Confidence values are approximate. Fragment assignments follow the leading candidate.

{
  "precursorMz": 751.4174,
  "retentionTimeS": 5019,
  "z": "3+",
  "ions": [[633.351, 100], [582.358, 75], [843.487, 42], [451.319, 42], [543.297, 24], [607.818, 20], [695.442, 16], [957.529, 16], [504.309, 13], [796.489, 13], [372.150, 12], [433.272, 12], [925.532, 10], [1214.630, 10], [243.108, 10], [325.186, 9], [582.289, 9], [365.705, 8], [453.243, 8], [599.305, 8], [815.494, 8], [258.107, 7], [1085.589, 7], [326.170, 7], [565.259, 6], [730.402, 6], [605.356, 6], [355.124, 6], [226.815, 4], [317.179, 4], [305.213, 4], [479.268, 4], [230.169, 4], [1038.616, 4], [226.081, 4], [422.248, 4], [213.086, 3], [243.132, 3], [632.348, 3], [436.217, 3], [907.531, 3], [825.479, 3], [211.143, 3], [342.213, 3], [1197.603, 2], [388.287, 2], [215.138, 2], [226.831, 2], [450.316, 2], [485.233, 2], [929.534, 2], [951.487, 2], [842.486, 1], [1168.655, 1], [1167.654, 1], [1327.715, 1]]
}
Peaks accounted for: 451.32 y1 +K[+304.2071] | 582.36 y2 +M | 695.44 y3 +L | 796.49 y4 +T | 925.53 y5 +E | 1038.62 y6 +I | 1167.65 y7 +E | 433.27 b1 +[+304.2071]-Q | 504.31 b2 +A | 633.35 b3 +E | 730.40 b4 +P | 843.49 b5 +I | 957.53 b6 +N | 1085.59 b7 +Q | 1214.63 b8 +E | 1327.72 b9 +I | 825.48 b5-H2O | 1197.60 b8-NH3 | 605.36 a3 | 815.49 a5 | 929.53 a6 | 211.14 internal PI | 215.14 internal TL | 243.11 internal NQ | 243.13 internal EI | 258.11 internal QE | 325.19 internal PIN | 372.15 internal NQE | 453.24 internal PINQ | 485.23 internal INQE | 582.29 internal PINQE | 305.21 intact tag | 1168.66 y7 iso1
Proposed sequence: [+304.2071]-QAEPINQEIETLMK[+304.2071]
ID confidence: firm
Other contenders: none
PTMs: a TMTpro tag on the N-terminus and a TMTpro tag on K14
Formula: C86[13C]14H168N20[15N]4O31S
Theoretical neutral mass: 2251.2379 Da
Mass error: -3.3 ppm
Bond coverage: 13 of 13
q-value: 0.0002
Protein match: 5'-nucleotidase (Bd3551, Q6MHJ1)
Taxon: Bdellovibrio bacteriovorus
Precursor neutral mass: 2251.230 Da

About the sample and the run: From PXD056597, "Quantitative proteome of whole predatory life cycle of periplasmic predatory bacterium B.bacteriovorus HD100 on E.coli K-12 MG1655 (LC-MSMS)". Taxon: Bdellovibrio bacteriovorus HD100. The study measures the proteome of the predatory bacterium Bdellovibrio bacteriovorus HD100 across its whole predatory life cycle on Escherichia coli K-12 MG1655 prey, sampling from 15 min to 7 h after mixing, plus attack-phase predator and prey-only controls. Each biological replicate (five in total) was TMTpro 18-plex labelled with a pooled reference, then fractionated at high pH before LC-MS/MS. Conditions of this sample: strain: HD100 and K-12 MG1655; material: cell pellet; genotype: wild type; medium: Ca/HEPES buffer. For digestion, trypsin was used. Data acquired on Orbitrap Fusion Lumos.